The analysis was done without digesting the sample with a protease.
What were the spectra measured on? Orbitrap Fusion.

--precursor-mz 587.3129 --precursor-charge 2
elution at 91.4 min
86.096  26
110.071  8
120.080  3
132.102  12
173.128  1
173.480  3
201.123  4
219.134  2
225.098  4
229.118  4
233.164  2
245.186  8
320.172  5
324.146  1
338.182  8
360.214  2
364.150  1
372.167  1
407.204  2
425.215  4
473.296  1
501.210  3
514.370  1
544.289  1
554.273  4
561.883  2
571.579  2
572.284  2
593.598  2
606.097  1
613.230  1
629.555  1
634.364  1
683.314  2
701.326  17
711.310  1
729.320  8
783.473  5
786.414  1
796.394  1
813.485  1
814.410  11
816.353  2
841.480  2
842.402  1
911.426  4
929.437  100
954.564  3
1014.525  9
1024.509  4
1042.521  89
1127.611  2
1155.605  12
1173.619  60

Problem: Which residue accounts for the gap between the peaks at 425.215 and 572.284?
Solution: The two peaks differ by 147.069; this matches phenylalanine (F), residue mass 147.068.

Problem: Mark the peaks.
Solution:
mz,ion
132.102,y1 +L
245.186,y2 +L
360.214,y3 +D
473.296,y4 +L
201.123,b2 +SI
338.182,b3 +H
425.215,b4 +S
572.284,b5 +F
701.326,b6 +E
814.410,b7 +L
929.437,b8 +D
1042.521,b9 +L
320.172,b3-H2O
407.204,b4-H2O
554.273,b5-H2O
683.314,b6-H2O
796.394,b7-H2O
911.426,b8-H2O
1024.509,b9-H2O
173.128,a2
544.289,a5
786.414,a7
1014.525,a9
1173.619,precursor
225.098,HS internal
229.118,LD internal
364.150,SFE internal
372.167,HSF internal
501.210,HSFE internal
86.096,Imm-L/I
110.071,Imm-H
120.080,Imm-F

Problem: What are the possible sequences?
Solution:
1. SIHSFELDLL - high, 99%